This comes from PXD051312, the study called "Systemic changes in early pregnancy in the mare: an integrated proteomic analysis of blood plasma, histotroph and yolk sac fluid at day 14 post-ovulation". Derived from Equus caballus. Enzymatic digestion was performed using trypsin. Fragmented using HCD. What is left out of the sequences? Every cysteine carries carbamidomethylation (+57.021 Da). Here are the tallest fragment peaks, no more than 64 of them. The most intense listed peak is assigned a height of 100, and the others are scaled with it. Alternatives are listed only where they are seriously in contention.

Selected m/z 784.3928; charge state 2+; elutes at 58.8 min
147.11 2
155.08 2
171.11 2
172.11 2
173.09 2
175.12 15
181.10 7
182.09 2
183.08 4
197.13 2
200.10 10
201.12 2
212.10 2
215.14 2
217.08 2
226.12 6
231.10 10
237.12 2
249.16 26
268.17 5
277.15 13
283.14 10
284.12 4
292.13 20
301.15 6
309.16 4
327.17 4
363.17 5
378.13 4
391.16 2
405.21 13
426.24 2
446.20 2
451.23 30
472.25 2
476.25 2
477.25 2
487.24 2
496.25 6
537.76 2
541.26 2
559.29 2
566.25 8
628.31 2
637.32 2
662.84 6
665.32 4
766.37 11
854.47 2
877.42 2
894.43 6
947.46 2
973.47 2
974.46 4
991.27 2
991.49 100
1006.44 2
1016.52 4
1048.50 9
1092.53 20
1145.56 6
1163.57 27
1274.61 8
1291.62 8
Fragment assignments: int AT-H2O (155.08) | int QA-CO (172.11) | int AT (173.09) | y1 (175.12) | int QA (200.10) | int TV (201.12) | int PQ (226.12) | a2 (249.16) | b2 (277.15) | int QAT-H2O (283.14) | int YQ (292.13) | int QAT (301.15) | int TPQ-H2O (309.16) | int TPQ (327.17) | int YQA (363.17) | b3 (405.21) | int PQTV (426.24) | y3 (451.23) | b4 (476.25) | y8-H2O(2+) (487.24) | y8(2+) (496.25) | y9-H2O(2+) (537.76) | int PQTVD (541.26) | b5-H2O (559.29) | y4 (566.25) | y11-H2O(2+) (637.32) | y5 (665.32) | y6 (766.37) | y7 (894.43) | y8-H2O (973.47) | y8-NH3 (974.46) | y8 (991.49) | y9 (1092.53) | y10-H2O (1145.56) | y10 (1163.57) | y11-NH3 (1274.61) | y11 (1291.62)
Likeliest peptide: LYQATPQTVDFER [0.99]
Modified residues: none
Calculated monoisotopic mass: 1566.7678 Da
Precursor mass error: +2.1 ppm
Intensity explained: 82%
Bond coverage: 10 of 12
Protein match: Serpin B7 (SERPINB11, F6YAV2)
Organism: Equus caballus
Observed mass: 1566.771 Da
Order not fixed by the main ion series: L1-Y2, F11-E12